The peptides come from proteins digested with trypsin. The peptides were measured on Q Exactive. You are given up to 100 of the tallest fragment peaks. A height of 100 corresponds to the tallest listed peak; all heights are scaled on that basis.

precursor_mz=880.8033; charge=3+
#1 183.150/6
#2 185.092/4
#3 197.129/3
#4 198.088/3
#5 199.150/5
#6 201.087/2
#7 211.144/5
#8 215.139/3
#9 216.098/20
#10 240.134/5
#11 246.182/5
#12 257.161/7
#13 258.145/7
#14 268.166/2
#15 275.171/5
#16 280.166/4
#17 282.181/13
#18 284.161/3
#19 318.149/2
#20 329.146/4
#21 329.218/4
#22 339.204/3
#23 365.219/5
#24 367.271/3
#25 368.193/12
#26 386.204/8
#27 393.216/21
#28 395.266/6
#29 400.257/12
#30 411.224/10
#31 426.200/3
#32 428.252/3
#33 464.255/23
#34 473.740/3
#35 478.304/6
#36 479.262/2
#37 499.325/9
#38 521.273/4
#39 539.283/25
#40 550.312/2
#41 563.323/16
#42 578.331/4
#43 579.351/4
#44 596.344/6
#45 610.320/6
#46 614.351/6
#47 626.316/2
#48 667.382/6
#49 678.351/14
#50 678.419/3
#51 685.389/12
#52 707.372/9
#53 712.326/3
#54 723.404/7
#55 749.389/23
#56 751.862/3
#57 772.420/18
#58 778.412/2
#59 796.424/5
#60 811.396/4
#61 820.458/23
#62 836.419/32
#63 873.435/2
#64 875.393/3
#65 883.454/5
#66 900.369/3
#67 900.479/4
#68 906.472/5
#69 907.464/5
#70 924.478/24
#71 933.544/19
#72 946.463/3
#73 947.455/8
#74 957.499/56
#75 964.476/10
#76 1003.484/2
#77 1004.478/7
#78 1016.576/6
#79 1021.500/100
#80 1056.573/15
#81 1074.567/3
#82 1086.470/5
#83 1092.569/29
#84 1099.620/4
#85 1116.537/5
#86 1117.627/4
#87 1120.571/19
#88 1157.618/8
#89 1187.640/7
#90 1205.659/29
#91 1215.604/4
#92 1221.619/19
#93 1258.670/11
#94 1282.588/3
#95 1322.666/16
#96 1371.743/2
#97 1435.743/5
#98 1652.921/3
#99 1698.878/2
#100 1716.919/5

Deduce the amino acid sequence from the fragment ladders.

At charge 3+, a precursor m/z of 880.8033 gives a neutral mass of 2639.388 Da.

We read the y series from the C-terminus, starting from water plus a proton (19.018):
y2 246.182: +227.164 = perhaps K + V (order unknown)
y3 393.216: +147.034 = M(+15.99)
y4 464.255: +71.039 = A
y5 563.323: +99.068 = V
y6 678.351: +115.028 = D
y7 749.389: +71.038 = A
y8 836.419: +87.030 = S
y9 964.476: +128.057 = Q
y10 1021.500: +57.024 = G
y11 1120.571: +99.071 = V
y12 1221.619: +101.048 = T
y13 1322.666: +101.047 = T
y14 1435.743: +113.077 = L/I
y ion 1716.919: +281.176 = a gap that this step does not resolve
Delta (MH+ - last y): 923.48 = a gap that this step does not resolve

b-ion series, N-terminus onward, starting at 1.007 (a proton):
b ion 258.145: +257.138 = perhaps E + K, or R + T (order unknown)
b ion 386.204: +128.059 = Q
b ion 596.344: +210.140 = perhaps L/I + P (order unknown)
b ion 667.382: +71.038 = A
b ion 796.424: +129.042 = E
b ion 924.478: +128.054 = Q
b ion 1092.569: +168.091 = perhaps A + P (order unknown)
b ion 1205.659: +113.090 = L/I

So far the sequence reads [257.138]Q[210.140]AEQ[168.091]LLTTVGQSADVAM(ox)[227.164], with masses in place of the unread parts. L stands for leucine or isoleucine, which have the same mass.

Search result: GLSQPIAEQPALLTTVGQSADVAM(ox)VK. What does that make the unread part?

257.138: GLS, 257.138 by calculation
210.140: PI, 210.137 by calculation
168.091: PA, 168.090 by calculation
227.164: VK, 227.163 by calculation
Calculated mass 2639.384 Da; observed 2639.388 Da.

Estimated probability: 99%
Annotated peaks: {"183.150": "internal PI-CO", "197.129": "internal LT-H2O", "198.088": "internal SQ-H2O", "201.087": "internal AE", "211.144": "internal PI", "215.139": "internal LT", "216.098": "internal SQ", "240.134": "b3-H2O", "246.182": "y2", "258.145": "b3", "282.181": "internal PIA", "318.149": "internal VAM(ox)", "329.146": "internal AEQ", "329.218": "y3-CH4SO", "339.204": "internal QPI", "368.193": "b4-H2O", "386.204": "b4", "393.216": "y3", "395.266": "internal PALL", "400.257": "y4-CH4SO", "411.224": "internal PIAE", "426.200": "internal AEQP", "464.255": "y4", "473.740": "y9-H2O 2+", "499.325": "y5-CH4SO", "539.283": "internal PIAEQ", "563.323": "y5", "578.331": "b6-H2O", "596.344": "b6", "614.351": "y6-CH4SO", "667.382": "b7", "678.351": "y6", "685.389": "y7-CH4SO", "749.389": "y7", "772.420": "y8-CH4SO", "778.412": "b8-H2O", "796.424": "b8", "836.419": "y8", "900.479": "y9-CH4SO", "906.472": "b9-H2O", "907.464": "b9-NH3", "924.478": "b9", "946.463": "y9-H2O", "947.455": "y9-NH3", "957.499": "y10-CH4SO", "964.476": "y9", "1003.484": "y10-H2O", "1004.478": "y10-NH3", "1021.500": "y10", "1056.573": "y11-CH4SO", "1074.567": "b11-H2O", "1092.569": "b11", "1120.571": "y11", "1157.618": "y12-CH4SO", "1187.640": "b12-H2O", "1205.659": "b12", "1221.619": "y12", "1258.670": "y13-CH4SO", "1322.666": "y13", "1371.743": "y14-CH4SO", "1435.743": "y14", "1652.921": "y17-CH4SO", "1716.919": "y17"}